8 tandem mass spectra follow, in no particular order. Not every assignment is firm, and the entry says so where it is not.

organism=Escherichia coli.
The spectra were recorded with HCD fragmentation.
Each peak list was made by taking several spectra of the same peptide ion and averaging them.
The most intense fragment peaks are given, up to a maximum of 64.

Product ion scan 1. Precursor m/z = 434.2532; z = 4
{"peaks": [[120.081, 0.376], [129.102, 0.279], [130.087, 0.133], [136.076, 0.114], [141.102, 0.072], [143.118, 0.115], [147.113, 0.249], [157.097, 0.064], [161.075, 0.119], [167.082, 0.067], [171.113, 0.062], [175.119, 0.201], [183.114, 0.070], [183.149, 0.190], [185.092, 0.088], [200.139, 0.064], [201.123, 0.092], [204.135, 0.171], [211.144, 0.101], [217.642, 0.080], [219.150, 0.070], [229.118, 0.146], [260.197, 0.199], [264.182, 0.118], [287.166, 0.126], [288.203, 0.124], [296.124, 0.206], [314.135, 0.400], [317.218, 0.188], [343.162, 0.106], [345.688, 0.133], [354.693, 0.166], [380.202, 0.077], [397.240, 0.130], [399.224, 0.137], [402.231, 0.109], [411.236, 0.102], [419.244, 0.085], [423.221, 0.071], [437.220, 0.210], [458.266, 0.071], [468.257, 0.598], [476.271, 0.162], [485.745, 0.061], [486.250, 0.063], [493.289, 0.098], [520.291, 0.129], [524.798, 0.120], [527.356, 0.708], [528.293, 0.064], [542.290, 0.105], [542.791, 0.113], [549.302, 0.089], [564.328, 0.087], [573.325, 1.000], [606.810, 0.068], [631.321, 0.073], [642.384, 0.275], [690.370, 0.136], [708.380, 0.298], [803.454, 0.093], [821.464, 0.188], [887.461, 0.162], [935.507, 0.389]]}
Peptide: [+57.0215]-KGHIAGSINLLPSEIK
How sure: moderate
Could also be: KGH[+57.0215]IAGSINLLPSEIK (very weak); K[+57.0215]GHIAGSINLLPSEIK (very weak)
The site of the modification is ambiguous.
Marked peaks for the first candidate:
y1: 147.113
y2: 260.197
y4: 476.271
y5: 573.325
y5++: 287.166
b3: 380.202
b4: 493.289
b5: 564.328
b7: 708.380
b7++: 354.693
b8: 821.464
b8++: 411.236
b9: 935.507
b9++: 468.257
b10++: 524.798
y1-H2O: 129.102
y1-NH3: 130.087
y4-H2O: 458.266
b7-H2O: 690.370
b7-H2O++: 345.688
b8-H2O: 803.454
b8-H2O++: 402.231
PS-CO internal: 157.097
PS-H2O internal: 167.082
SI-H2O internal: 183.114
LP-CO internal: 183.149
PS internal: 185.092
SI internal: 201.123
LP internal: 211.144
PSE-H2O internal: 296.124
PSE internal: 314.135

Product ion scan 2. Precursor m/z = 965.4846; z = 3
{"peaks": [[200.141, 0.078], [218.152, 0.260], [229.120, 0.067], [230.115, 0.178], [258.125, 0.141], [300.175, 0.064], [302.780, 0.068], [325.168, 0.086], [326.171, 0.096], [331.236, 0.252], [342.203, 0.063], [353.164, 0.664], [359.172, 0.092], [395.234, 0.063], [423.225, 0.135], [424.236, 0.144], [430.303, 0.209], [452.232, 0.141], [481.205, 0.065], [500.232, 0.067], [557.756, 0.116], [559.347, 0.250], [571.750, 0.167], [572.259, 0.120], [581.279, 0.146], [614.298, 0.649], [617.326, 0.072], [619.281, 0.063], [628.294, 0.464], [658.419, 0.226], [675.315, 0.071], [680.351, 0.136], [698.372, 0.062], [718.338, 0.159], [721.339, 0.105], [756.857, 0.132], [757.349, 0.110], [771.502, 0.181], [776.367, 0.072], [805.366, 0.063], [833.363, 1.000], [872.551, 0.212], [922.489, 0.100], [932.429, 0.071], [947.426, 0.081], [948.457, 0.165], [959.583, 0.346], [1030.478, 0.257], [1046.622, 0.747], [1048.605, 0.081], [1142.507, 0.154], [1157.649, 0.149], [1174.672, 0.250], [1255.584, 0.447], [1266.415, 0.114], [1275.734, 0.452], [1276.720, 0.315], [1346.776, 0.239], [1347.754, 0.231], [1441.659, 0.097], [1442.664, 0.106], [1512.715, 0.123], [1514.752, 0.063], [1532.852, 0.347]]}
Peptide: [+71.0371]-PGWVEHDPMEIWATQSSTLVEVLAK
How sure: very strong
Elemental formula: C131H200N32O40S
Marked peaks:
y2: 218.152
y3: 331.236
y4: 430.303
y5: 559.347
y6: 658.419
y7: 771.502
y8: 872.551
y9: 959.583
y10: 1046.622
y11: 1174.672
y12: 1275.734
y13: 1346.776
y14: 1532.852
y2-H2O: 200.141
y11-NH3: 1157.649
LVE internal: 342.203
WAT internal: 359.172
VEHD internal: 481.205
y12 isotope: 1276.720

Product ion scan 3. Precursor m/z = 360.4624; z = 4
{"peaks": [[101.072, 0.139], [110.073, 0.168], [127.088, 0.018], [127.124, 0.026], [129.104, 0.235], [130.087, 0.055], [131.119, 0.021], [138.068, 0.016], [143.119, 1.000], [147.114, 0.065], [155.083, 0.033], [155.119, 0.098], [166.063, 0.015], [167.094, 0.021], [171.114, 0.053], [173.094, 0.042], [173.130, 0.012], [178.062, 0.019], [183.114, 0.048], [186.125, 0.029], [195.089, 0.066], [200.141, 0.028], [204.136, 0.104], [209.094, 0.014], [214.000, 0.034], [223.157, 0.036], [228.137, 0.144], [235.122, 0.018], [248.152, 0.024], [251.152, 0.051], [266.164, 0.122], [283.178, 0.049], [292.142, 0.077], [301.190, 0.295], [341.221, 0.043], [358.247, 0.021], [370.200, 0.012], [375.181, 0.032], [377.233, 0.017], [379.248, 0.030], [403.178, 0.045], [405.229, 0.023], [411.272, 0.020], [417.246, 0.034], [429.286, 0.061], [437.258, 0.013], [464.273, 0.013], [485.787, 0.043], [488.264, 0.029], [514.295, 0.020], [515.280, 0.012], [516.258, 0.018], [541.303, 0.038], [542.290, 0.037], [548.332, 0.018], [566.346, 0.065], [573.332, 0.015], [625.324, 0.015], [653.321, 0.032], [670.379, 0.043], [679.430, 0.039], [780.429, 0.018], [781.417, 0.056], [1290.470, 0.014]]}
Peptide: [+57.0215]-IGIQPGHIHKPGK
How sure: very strong
Elemental formula: C65H107N21O16
Marked peaks:
y1: 147.114
y2: 204.136
y3: 301.190
y4: 429.286
y6: 679.430
y9++: 485.787
b1: 171.114
b2: 228.137
b3: 341.221
b8++: 437.258
y1-H2O: 129.104
y1-NH3: 130.087
y2-H2O: 186.125
y3-H2O: 283.178
y4-H2O: 411.272
y10-NH3++: 541.303
a1: 143.119
a2: 200.141
PG-CO internal: 127.088
PG internal: 155.083
GH-CO internal: 167.094
GH internal: 195.089
HI-CO internal: 223.157
HI internal: 251.152
HK internal: 266.164
PGH internal: 292.142
IHK internal: 379.248
PGHI internal: 405.229
PGHIH internal: 542.290
PGHIHK internal: 670.379
imm(Q): 101.072
imm(H): 110.073

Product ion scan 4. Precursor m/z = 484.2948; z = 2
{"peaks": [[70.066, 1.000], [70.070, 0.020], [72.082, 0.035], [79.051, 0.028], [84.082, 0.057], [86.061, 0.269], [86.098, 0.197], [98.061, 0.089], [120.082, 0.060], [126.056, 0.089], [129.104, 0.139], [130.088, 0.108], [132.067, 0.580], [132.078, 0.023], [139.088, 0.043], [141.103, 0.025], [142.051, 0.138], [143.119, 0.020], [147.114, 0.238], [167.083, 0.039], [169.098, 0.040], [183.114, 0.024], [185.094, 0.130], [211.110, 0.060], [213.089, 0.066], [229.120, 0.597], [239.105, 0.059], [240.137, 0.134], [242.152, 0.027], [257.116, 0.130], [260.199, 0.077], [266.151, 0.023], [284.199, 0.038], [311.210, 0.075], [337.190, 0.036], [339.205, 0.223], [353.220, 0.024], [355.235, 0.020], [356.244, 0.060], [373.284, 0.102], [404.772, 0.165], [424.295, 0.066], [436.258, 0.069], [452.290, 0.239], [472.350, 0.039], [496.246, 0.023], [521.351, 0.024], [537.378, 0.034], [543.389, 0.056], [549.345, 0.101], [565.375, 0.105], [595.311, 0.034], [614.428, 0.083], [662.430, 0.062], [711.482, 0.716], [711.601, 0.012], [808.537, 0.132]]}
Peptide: [+58.0055]-TPPAAVLLK
How sure: very strong
Elemental formula: C45H78N10O13
Marked peaks:
y1: 147.114
y2: 260.199
y3: 373.284
y4: 472.350
y5: 543.389
y6: 614.428
y7: 711.482
y7++: 356.244
y8: 808.537
y8++: 404.772
b2: 257.116
b5: 496.246
b6: 595.311
y1-H2O: 129.104
y1-NH3: 130.088
b2-H2O: 239.105
a1: 132.067
a2: 229.120
PA-CO internal: 141.103
PA internal: 169.098
PAA internal: 240.137
AAV internal: 242.152
PPA internal: 266.151
AVL internal: 284.199
PPAA internal: 337.190
PAAV internal: 339.205
AAVL internal: 355.235
PPAAV internal: 436.258
PAAVL internal: 452.290
PPAAVL internal: 549.345
PAAVLL internal: 565.375
imm(P): 70.066
imm(V): 72.082
imm(K-NH3): 84.082
imm(L/I): 86.098

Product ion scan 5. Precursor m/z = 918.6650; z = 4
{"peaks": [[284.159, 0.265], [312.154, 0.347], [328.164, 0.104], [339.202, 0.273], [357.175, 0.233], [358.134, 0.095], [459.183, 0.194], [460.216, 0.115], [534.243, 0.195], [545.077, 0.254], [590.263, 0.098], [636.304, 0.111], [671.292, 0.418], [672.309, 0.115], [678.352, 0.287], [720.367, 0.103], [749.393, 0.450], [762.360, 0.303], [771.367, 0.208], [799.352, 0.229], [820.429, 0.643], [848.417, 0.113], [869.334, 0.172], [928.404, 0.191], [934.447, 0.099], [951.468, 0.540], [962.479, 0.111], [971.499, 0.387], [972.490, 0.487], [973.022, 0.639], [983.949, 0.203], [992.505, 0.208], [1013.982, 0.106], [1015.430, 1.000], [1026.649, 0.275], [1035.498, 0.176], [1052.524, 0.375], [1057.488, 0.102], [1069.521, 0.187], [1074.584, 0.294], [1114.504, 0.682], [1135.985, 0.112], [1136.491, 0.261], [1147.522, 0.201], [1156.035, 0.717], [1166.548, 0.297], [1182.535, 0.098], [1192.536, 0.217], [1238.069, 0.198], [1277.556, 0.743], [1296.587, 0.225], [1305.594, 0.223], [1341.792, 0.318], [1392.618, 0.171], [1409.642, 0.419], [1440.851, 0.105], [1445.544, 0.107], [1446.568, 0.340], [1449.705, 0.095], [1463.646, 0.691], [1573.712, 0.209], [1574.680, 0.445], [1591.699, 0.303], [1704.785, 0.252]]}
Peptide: ELAHAAM[+15.9949]TNQDYPTFNFLQWYVSEQHEEEK
How sure: strong
Elemental formula: C164H231N41O54S
Marked peaks:
y4: 534.243
y5: 671.292
y6: 799.352
y7: 928.404
y8: 1015.430
y9: 1114.504
y10: 1277.556
y11: 1463.646
y12: 1591.699
y13: 1704.785
y18++: 1156.035
y12-H2O: 1573.712
y12-NH3: 1574.680
y18-NH3++: 1147.522
NQD internal: 358.134
TNQD internal: 459.183
PTFN internal: 460.216
PTFNFL internal: 720.367

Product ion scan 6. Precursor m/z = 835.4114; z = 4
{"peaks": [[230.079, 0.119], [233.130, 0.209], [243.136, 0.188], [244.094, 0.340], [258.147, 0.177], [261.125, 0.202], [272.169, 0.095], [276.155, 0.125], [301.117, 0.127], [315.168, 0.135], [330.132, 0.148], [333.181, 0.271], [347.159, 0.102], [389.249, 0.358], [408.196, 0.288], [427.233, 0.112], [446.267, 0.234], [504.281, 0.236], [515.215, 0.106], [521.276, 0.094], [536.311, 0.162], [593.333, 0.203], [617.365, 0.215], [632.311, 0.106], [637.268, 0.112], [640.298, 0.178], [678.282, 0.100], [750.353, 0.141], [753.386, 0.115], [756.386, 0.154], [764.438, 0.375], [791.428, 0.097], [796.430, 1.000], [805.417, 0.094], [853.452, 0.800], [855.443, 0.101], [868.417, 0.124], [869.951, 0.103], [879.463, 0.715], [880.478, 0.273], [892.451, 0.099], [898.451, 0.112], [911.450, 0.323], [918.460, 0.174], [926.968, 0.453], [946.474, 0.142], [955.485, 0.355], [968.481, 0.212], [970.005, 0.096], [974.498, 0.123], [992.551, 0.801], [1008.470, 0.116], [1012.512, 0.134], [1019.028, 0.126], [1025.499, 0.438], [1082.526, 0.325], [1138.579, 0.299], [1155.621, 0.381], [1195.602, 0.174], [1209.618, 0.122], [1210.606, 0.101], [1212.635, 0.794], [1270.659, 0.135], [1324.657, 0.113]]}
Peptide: [+100.0160]-ELGTKDDLLEVAM[+15.9949]ELENIALNDPYFIEK
How sure: strong
Elemental formula: C148H232N32O53S
Marked peaks:
y2: 276.155
y3: 389.249
y4: 536.311
y6: 796.430
y7: 911.450
y8: 1025.499
y9: 1138.579
y10: 1209.618
b5++: 315.168
y2-H2O: 258.147
y8-NH3: 1008.470
PYF internal: 408.196
PYFI internal: 521.276
y10 isotope: 1210.606

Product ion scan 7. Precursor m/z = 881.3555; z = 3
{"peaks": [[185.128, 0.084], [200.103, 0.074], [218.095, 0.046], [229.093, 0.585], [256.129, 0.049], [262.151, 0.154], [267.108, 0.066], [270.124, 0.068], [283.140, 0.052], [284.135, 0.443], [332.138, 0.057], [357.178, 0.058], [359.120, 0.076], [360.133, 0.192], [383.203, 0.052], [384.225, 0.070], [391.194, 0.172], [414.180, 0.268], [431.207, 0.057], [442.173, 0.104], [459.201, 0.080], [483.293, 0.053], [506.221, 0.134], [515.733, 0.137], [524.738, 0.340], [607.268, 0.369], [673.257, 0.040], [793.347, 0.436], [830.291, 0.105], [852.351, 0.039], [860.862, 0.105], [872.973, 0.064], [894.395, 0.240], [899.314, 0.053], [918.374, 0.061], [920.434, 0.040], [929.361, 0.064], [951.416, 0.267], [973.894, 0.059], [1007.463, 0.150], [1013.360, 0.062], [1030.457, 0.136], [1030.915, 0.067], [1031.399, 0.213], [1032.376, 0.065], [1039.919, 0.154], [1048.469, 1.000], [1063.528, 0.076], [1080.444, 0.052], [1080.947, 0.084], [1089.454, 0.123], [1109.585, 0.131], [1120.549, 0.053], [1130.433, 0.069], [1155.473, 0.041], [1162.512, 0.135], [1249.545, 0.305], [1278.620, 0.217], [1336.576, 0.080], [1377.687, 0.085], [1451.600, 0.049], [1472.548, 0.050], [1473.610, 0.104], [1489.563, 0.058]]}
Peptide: GGNMVDQDWM[+57.0215]DSSNPGTWTDESR
How sure: moderate
Could also be: GGNMVDQD[+57.0215]WMDSSNPGTWTDESR (very weak); GGNMVD[+57.0215]QDWMDSSNPGTWTDESR (very weak)
The site of the modification is ambiguous.
Marked peaks for the first candidate:
y2: 262.151
y3: 391.194
y4: 506.221
y5: 607.268
y6: 793.347
y7: 894.395
y8: 951.416
y9: 1048.469
y9++: 524.738
y10: 1162.512
y11: 1249.545
y12: 1336.576
y13: 1451.600
b3: 229.093
b4: 360.133
b5: 459.201
y9-H2O: 1030.457
y9-H2O++: 515.733
b5-NH3: 442.173
a4: 332.138
a5: 431.207
PGT internal: 256.129
DQD internal: 359.120

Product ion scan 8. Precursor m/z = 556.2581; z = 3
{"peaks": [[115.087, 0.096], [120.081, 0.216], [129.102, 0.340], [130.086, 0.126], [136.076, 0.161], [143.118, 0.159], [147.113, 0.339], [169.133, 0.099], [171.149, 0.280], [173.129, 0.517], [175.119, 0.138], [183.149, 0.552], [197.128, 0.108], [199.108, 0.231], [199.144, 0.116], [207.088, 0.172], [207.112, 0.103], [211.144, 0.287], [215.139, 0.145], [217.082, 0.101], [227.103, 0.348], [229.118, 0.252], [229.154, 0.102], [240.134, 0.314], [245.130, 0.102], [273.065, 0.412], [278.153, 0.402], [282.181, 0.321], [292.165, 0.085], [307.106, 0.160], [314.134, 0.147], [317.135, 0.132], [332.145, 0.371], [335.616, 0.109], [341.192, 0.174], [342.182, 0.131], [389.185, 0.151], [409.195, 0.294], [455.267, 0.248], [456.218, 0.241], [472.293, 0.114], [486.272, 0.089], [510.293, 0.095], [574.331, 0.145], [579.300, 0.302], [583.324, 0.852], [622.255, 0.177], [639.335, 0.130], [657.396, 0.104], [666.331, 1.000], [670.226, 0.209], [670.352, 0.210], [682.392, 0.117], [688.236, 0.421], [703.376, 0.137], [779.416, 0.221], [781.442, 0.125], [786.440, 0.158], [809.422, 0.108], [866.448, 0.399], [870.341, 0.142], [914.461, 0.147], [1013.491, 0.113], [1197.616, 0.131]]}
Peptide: HC[+31.9898]QETGLSLSGLMMK
How sure: very strong
Elemental formula: C67H115N19O24S3
Marked peaks:
y1: 147.113
y2: 278.153
y3: 409.195
y5: 579.300
y6: 666.331
y7: 779.416
y8: 866.448
b2: 273.065
b6: 688.236
y1-H2O: 129.102
y1-NH3: 130.086
b5-H2O++: 307.106
b6-H2O: 670.226
b6-H2O++: 335.616
b8-H2O: 870.341
SGLM internal: 389.185